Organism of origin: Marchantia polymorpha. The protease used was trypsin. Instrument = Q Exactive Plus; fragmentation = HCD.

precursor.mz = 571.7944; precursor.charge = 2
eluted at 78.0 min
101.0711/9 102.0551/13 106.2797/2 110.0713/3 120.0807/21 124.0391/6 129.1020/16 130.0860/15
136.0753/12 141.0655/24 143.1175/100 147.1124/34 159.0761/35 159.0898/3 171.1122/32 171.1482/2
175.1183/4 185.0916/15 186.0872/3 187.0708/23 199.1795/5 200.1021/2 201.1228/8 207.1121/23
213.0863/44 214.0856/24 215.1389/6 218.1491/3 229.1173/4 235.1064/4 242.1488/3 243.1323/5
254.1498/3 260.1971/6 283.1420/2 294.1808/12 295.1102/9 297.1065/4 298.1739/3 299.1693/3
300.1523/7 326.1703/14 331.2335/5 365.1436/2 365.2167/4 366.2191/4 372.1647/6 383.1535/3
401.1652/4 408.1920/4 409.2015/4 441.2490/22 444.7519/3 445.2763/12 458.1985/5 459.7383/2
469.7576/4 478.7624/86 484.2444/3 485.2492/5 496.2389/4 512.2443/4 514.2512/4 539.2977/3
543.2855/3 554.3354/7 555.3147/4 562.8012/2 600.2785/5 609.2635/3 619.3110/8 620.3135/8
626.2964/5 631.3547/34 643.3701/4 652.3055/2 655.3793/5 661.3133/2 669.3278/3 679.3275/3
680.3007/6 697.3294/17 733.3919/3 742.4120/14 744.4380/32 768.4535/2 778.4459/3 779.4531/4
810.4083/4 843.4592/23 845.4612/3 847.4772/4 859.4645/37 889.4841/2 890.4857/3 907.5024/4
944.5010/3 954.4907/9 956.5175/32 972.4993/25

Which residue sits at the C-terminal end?
Lysine [K].

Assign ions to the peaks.
- y8++, 478.7624
- y7, 859.4645
- a2, 159.0761
- y5, 631.3547
- y1, 147.1124
- y6, 744.4380
- y8, 956.5175
- b2, 187.0708
- internal PDIWNA, 697.3294
- y1-H2O, 129.1020
- y1-NH3, 130.0860
- internal PDI, 326.1703
- E immonium, 102.0551
- y4, 445.2763
- internal WNA, 372.1647
- b6-H2O, 680.3007
- y2, 260.1971
- internal IWNA, 485.2492
- internal PDIWN, 626.2964
- y3, 331.2335
- y8-H2O++, 469.7576
- internal NAI, 299.1693
- y9++, 543.2855
- W immonium, 159.0898

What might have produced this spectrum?
#1 GEPDIWNAIK (prob. 0.99)
Likely also present: GIETSTIFFK [z=2] - b2 171.1122, y2 294.1808, b3 300.1523, y3 441.2490, y4 554.3354, y5 655.3793, y6 742.4120, y7 843.4592, y8 972.4993